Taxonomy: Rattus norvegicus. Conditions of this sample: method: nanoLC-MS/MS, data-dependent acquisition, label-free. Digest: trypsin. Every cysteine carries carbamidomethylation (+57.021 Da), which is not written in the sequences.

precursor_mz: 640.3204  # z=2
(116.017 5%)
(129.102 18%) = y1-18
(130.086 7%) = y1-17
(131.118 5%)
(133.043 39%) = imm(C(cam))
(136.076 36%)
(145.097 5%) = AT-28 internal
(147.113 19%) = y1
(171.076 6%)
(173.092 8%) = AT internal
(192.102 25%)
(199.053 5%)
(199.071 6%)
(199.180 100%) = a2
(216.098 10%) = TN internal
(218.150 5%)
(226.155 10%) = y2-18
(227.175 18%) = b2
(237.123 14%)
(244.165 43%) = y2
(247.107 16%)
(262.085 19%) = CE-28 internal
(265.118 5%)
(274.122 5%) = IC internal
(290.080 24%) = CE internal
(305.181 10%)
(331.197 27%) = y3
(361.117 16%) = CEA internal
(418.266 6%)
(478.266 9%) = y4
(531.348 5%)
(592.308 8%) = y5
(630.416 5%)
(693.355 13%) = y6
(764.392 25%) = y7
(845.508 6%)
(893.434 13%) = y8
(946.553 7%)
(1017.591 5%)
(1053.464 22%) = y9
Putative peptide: LICEATNFSPK [secure, 99%]
Mods: only the fixed ones | Molecular formula: C56H90N14O18S | Theoretical neutral mass: 1278.6278 Da | Mass error: -1.2 ppm | Cleavages seen: 9 of 10 | Residues whose order the peaks leave open: none